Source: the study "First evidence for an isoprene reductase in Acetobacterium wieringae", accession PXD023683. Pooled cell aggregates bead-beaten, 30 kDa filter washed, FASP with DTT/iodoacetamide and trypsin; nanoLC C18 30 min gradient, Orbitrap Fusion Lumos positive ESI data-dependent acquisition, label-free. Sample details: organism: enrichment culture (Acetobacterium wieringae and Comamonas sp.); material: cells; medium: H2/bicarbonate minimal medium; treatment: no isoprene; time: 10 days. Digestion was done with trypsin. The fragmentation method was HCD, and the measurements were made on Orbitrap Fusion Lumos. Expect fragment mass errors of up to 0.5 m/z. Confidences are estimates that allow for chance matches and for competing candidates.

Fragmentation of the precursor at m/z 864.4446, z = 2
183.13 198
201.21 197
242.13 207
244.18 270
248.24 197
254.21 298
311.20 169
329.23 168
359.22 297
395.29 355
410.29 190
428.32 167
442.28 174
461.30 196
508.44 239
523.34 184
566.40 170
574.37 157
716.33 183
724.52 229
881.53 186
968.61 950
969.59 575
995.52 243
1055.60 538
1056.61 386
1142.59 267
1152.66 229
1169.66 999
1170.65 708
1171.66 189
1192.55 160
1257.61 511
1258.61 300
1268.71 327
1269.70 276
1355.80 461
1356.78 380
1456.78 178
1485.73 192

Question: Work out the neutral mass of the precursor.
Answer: M = (m/z − 1.00728) × 2 = 1726.875 Da.

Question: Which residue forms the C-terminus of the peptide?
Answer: Lysine, i.e. K.

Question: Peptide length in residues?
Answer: 16 amino acid residues.

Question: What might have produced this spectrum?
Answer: LSATSVNSPFSEIFTK
Match confidence: 0.99
Alternatives: nothing close

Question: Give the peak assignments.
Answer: 1169.66 y10, 968.61 y8, 1170.65 y10 M+1, 969.59 y8 M+1, 1055.60 y9, 1355.80 y12, 1056.61 y9 M+1, 1356.78 y12 M+1, 395.29 y3, 1268.71 y11, 254.21 b3-H2O, 1269.70 y11 M+1, 244.18 a3, 508.44 y4, 724.52 y6, 1152.66 y10-NH3, 183.13 b2-H2O, 248.24 y2, 201.21 b2, 1456.78 y13, 442.28 b5-H2O

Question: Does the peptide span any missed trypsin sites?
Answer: Missed sites: 0.

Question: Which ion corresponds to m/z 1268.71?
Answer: You are looking at y11 at m/z 1268.71, which corresponds to the last 11 residues (VNSPFSEIFTK), charge 1+.